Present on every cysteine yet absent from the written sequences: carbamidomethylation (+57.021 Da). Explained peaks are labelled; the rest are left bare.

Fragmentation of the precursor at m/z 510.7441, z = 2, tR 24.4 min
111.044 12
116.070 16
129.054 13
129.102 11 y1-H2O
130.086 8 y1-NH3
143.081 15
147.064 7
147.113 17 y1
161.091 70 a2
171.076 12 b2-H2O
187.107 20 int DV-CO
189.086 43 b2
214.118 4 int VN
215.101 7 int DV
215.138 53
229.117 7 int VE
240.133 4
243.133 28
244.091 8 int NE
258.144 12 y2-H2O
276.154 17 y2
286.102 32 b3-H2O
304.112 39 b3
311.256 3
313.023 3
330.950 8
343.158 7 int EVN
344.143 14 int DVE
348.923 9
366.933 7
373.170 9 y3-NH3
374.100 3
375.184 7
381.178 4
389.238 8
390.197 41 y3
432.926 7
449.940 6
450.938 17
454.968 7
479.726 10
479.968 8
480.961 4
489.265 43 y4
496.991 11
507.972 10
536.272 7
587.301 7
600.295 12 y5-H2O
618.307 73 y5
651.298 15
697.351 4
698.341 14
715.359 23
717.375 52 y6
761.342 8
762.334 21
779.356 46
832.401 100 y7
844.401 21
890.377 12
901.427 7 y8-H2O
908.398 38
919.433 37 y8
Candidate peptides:
- TSDVEVNEK (firm)
PTMs: none
Molecular formula: C41H69N11O19
Calculated mass: 1019.4771 Da
Mass error: -3.4 ppm
Protein's organism: Homo sapiens

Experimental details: Species of origin: Homo sapiens. Tandem mass spectra were obtained by HCD.